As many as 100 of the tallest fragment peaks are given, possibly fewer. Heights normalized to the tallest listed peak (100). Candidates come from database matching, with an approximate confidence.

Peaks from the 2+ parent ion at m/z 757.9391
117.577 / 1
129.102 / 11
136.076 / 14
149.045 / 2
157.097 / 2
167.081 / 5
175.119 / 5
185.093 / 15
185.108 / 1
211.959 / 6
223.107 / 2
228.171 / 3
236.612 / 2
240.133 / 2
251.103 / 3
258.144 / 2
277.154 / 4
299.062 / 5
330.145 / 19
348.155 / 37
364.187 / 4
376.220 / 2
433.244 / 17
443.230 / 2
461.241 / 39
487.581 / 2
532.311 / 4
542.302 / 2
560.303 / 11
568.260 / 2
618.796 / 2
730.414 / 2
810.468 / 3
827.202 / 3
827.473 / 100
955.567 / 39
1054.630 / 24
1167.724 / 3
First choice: PSYLVKPGQTIGVR [firm, 99%]
Precursor error: +1.3 ppm
Matched intensity: 89%
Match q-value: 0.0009
Taxon: Bacillus subtilis
Measured neutral mass: 1513.864 Da
Specificity: one end was not made by the enzyme
Fragment annotation:
827.473: y8
955.567: y9
461.241: b4
348.155: b3
1054.630: y10
330.145: b3-H2O
433.244: a4
185.093: b2
136.076: Imm-Y
560.303: b5
167.081: b2-H2O
175.119: y1
364.187: internal SYL
277.154: internal YL
532.311: a5
1167.724: y11
251.103: internal SY
228.171: internal VK
443.230: b4-H2O
730.414: y7
223.107: internal SY-CO
157.097: a2
542.302: b5-H2O
376.220: internal YLV

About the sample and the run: Taxon: Bacillus subtilis subsp. subtilis str. 168. For digestion, trypsin was used. Note that the instrument was Q Exactive.